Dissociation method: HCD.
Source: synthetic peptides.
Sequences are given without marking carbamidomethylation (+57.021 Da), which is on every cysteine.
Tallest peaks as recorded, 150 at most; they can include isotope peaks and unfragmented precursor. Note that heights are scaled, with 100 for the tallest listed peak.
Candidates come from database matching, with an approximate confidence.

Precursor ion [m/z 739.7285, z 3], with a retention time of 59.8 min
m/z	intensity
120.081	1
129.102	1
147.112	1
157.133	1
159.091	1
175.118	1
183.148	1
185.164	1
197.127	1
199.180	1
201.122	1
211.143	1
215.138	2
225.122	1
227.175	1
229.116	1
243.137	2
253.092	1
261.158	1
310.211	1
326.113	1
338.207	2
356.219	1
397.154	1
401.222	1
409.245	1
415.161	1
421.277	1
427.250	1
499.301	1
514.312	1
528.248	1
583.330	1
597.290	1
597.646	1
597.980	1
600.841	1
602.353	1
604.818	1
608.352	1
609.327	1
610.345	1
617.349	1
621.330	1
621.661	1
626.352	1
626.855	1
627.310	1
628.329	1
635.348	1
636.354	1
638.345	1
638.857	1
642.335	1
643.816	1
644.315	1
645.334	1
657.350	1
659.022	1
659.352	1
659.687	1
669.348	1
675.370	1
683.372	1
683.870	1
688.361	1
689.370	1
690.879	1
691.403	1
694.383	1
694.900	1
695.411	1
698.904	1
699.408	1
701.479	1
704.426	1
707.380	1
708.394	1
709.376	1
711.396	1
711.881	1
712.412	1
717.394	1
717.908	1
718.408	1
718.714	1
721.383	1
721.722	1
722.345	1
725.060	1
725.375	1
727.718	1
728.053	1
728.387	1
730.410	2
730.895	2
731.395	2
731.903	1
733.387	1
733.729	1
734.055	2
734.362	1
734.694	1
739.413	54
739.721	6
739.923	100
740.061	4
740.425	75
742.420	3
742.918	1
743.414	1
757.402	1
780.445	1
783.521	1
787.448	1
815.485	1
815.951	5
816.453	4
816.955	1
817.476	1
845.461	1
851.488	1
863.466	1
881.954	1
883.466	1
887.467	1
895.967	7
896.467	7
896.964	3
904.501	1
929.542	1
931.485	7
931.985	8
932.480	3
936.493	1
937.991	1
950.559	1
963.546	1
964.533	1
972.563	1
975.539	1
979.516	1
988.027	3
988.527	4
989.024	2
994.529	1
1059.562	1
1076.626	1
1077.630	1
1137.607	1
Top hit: ELLACFSPVLWDLLQREK
Probability: 90%
Modifications: only the fixed ones; Formula: C102H161N25O28S; Calculated mass: 2216.1664 Da; Intensity explained: 22%; Backbone bonds with an ion: 8 of 17; Residues whose order the peaks leave open: E1-L2, P8-V9, L10-E17
Peak labels: 147.112 = y1; 600.841 = y9++; 698.904 = y11++; 742.420 = y12++; 815.951 = y13++; 895.967 = y14++; 931.485 = y15++; 621.330 = y15+++; 988.027 = y16++; 659.022 = y16+++; 243.137 = b2; 356.219 = b3; 427.250 = b4; 734.362 = b6; 129.102 = y1-H2O; 887.467 = y14-NH3++; 979.516 = y16-NH3++; 225.122 = b2-H2O; 338.207 = b3-H2O; 409.245 = b4-H2O; 215.138 = a2; 733.729 = p-H2O+++; 197.127 = internal PV; 199.180 = internal LL-CO; 201.122 = internal DL-CO; 227.175 = internal LL; 229.116 = internal DL; 310.211 = internal PVL; 120.081 = immonium F; 159.091 = immonium W; 621.661 = y15+++ iso1; 659.352 = y16+++ iso1; 659.687 = y16+++ iso2; 699.408 = y11++ iso1; 742.918 = y12++ iso1; 743.414 = y12++ iso2; 816.453 = y13++ iso1; 816.955 = y13++ iso2; 896.467 = y14++ iso1; 896.964 = y14++ iso2; 931.985 = y15++ iso1; 932.480 = y15++ iso2; 988.527 = y16++ iso1; 989.024 = y16++ iso2